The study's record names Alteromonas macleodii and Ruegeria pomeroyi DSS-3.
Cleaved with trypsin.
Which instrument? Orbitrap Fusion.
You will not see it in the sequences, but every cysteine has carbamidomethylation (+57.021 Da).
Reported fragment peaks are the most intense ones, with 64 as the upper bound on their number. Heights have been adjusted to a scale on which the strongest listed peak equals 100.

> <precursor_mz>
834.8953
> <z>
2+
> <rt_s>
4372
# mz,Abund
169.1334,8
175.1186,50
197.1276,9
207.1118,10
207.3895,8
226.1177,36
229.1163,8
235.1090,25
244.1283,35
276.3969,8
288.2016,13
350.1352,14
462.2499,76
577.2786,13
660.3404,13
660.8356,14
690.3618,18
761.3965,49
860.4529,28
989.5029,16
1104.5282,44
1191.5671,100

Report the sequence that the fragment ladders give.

Neutral precursor mass: 1667.776 Da, from m/z 834.8953 at charge 2+.

Here is the y series, read from the C-terminus and starting from water plus a proton (19.018):
y1 175.1186: +156.1008 = R
y? 462.2499: +287.1313 = perhaps M + R, or T + W (order unknown)
y? 577.2786: +115.0287 = D
y? 690.3618: +113.0832 = L/I
y? 761.3965: +71.0347 = A
y? 860.4529: +99.0564 = V
y? 989.5029: +129.0500 = E
y? 1104.5282: +115.0253 = D
y? 1191.5671: +87.0389 = S
What remains between the final y ion and the whole peptide (MH+)? 477.22 = a stretch that the mass alone does not identify

b series, read from the N-terminus, beginning at a proton (1.007):
b2 235.1090: +234.1017 = perhaps A + Y, or F + S, or H + P (order unknown)
b3 350.1352: +115.0262 = D

Joining the ladders at b 350.1352 and y 1191.5671: 128.09 = K

Partial sequence: <gap 234.1017>DKSDEVALD<gap 287.1313>R. L stands for leucine or isoleucine, which have the same mass.

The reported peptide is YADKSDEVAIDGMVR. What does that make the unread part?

- YA: calculated 234.100, observed 234.1017
- GMV: calculated 287.130, observed 287.1313
Whole peptide: calculated 1667.782 Da, measured 1667.776.

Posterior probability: 99%
Matched peaks: 175.12 y1 +R, 462.25 y4 +GMV, 577.28 y5 +D, 690.36 y6 +I, 761.40 y7 +A, 860.45 y8 +V, 989.50 y9 +E, 1104.53 y10 +D, 1191.57 y11 +S, 660.34 y12^2 +K, 235.11 b2 +YA, 350.14 b3 +D, 207.11 a2, 229.12 internal-EV, 244.13 internal-DK